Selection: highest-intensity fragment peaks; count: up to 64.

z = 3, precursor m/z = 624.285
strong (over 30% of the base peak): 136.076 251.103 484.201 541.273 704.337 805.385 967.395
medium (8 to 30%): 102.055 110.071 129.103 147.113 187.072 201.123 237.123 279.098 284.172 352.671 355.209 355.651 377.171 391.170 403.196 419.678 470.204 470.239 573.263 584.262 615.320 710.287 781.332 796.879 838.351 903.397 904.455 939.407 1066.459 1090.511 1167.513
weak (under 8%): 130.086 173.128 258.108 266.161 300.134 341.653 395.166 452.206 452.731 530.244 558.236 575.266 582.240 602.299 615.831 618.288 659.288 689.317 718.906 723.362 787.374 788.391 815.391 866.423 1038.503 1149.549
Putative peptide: DYM[Oxidation]RQAGEVTYADAHK [0.99]
Calculated monoisotopic mass: 1869.8316 Da; Intensity explained: 85%; Bond coverage: 14 of 15; Species: Homo sapiens; Precursor neutral mass: 1869.833 Da; Stretches of unproven order: D1-Y2
Assignments:
| m/z | ion |
|---|---|
| 102.055 | E immonium |
| 110.071 | H immonium |
| 129.103 | y_1-H2O |
| 130.086 | y_1-NH3 |
| 136.076 | Y immonium |
| 147.113 | y_1 |
| 173.128 | VT-CO internal |
| 187.072 | GE internal |
| 201.123 | VT internal |
| 251.103 | a_2 |
| 258.108 | AGE internal |
| 266.161 | y_2-H2O |
| 279.098 | b_2 |
| 284.172 | y_2 |
| 352.671 | y_6++ |
| 355.209 | y_3 |
| 355.651 | b_5++ |
| 391.170 | b_6++ |
| 395.166 | ADAH internal |
| 403.196 | y_7++ |
| 419.678 | b_7++ |
| 452.731 | y_8++ |
| 470.239 | y_4 |
| 484.201 | b_8++ |
| 541.273 | y_5 |
| 582.240 | b_4 |
| 584.262 | b_10++ |
| 618.288 | precursor-H2O+++ |
| 704.337 | y_6 |
| 710.287 | b_5 |
| 723.362 | y_13++ |
| 781.332 | b_6 |
| 787.374 | y_7-H2O |
| 796.879 | y_14++ |
| 805.385 | y_7 |
| 838.351 | b_7 |
| 903.397 | b_8-CH4SO |
| 904.455 | y_8 |
| 939.407 | a_8 |
| 967.395 | b_8 |
| 1066.459 | b_9 |
| 1090.511 | y_10 |
| 1167.513 | b_10 |

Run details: The sample was prepared from Homo sapiens. Proteins were digested with trypsin. Dissociation method: HCD.